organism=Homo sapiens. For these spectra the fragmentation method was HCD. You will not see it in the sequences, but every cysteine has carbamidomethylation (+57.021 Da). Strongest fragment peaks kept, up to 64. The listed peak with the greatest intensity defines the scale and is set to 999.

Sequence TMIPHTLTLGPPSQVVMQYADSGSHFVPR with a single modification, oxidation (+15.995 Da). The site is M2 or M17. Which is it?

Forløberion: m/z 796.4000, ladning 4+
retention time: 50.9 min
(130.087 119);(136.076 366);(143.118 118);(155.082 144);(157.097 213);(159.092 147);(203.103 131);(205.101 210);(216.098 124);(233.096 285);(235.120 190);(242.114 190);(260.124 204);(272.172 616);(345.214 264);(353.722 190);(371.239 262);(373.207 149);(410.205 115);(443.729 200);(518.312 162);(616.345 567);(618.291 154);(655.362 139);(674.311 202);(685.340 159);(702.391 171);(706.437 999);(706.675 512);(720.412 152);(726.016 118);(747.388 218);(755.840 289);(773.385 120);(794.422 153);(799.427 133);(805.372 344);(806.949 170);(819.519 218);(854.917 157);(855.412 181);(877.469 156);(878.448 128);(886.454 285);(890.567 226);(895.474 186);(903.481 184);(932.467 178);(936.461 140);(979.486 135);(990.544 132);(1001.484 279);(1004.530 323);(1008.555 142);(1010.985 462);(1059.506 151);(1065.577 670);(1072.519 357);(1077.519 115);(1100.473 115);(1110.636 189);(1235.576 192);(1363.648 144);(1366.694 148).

What is seen for y19(3+) at 706.675, y18(2+) at 1010.985 and b10 at 1065.577 fits M17 and does not fit M2. The answer is M17, corresponding to TMIPHTLTLGPPSQVVM(ox)QYADSGSHFVPR.

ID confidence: 99%
Interpreted peaks:
272.172 y2
371.239 y3
518.312 y4
655.362 y5
799.427 y7
886.454 y8
443.729 y8(2+)
1001.484 y9
1072.519 y10
1235.576 y11
618.291 y11(2+)
1363.648 y12
755.840 y13(2+)
805.372 y14(2+)
854.917 y15(2+)
1010.985 y18(2+)
674.311 y18(3+)
1059.506 y19(2+)
706.675 y19(3+)
233.096 b2
794.422 b7
895.474 b8
1008.555 b9
1065.577 b10
877.469 b8-18
990.544 b9-18
205.101 a2
155.082 internal GP
216.098 internal SQ
235.120 internal PH
410.205 internal PPSQ
136.076 immonium Y
855.412 y15(2+) 13C